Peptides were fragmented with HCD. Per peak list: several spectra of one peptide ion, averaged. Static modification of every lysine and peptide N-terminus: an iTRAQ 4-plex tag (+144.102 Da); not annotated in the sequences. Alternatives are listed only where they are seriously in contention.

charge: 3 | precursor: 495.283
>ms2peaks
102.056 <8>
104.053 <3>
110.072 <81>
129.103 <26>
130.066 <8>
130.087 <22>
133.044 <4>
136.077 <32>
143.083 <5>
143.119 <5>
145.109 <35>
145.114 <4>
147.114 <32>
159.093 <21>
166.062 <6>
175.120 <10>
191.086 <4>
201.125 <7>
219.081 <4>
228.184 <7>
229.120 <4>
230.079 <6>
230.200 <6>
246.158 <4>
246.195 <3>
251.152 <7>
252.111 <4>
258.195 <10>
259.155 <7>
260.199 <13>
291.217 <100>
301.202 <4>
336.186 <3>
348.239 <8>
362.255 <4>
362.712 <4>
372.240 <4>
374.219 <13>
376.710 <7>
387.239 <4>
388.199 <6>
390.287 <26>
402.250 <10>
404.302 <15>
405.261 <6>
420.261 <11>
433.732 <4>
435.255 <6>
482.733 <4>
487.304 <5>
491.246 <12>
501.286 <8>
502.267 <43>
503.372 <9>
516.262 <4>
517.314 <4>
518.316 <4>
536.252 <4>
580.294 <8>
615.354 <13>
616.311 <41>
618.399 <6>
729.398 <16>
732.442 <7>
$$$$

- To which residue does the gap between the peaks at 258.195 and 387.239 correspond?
  The peaks are 129.044 apart, matching glutamate (E) with residue mass 129.043.

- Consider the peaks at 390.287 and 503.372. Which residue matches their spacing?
  The spacing comes out at 113.085. That corresponds to leucine or isoleucine (L/I), residue mass 113.084.

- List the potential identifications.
  IEDIHNDIVK [99%]

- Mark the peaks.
  291.217 = y1; 110.072 = imm. H; 502.267 = b3; 145.109 = intact tag; 390.287 = y2; 615.354 = b4; 491.246 = b7^2+; 258.195 = b1; 503.372 = y3; 102.056 = imm. E; 376.710 = b5^2+; 201.125 = int(DI-CO); 732.442 = y5; 251.152 = int(IH); 618.399 = y4; 435.255 = y6^2+; 230.200 = a1; 230.079 = int(ND); 433.732 = b6^2+; 387.239 = b2; 482.733 = b7-NH3^2+; 229.120 = int(DI); 252.111 = int(HN)